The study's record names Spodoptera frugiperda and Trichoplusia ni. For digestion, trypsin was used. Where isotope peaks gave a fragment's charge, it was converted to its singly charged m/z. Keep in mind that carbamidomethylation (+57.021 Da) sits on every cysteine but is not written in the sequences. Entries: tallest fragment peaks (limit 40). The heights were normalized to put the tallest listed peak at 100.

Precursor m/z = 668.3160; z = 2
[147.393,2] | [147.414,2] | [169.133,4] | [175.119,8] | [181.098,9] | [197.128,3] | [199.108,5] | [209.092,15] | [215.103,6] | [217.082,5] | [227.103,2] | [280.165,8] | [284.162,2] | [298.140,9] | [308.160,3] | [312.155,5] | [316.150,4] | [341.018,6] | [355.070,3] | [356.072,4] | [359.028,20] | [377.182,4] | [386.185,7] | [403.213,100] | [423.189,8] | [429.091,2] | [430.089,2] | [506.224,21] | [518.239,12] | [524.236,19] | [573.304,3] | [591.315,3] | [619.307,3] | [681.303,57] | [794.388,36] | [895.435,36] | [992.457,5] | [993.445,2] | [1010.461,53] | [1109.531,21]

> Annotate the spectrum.
y(1) (175.119) | y(3) (403.213) | y(4) (518.239) | y(5) (681.303) | y(6) (794.388) | y(7) (895.435) | y(8) (1010.461) | y(9) (1109.531) | b(2) (227.103) | y(3)-17 (386.185) | y(8)-18 (992.457) | b(2)-18 (209.092) | b(3)-18 (308.160) | b(4)-18 (423.189) | b(5)-18 (524.236) | a(2) (199.108) | PV-28 internal (169.133) | PV internal (197.128) | VD internal (215.103) | DT internal (217.082) | VDT-18 internal (298.140) | PVD internal (312.155) | VDT internal (316.150)

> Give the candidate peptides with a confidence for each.
1. EPVDTIYDPMR (0.99)

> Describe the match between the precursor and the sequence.
theoretical_mz=668.3161; error=-0.2 ppm.

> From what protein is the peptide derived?
SFRICE_009133 (SFRICE_009133, A0A2H1VT68, Spodoptera frugiperda), residues 2412 to 2422 (not unique: other genes encoding it, 2).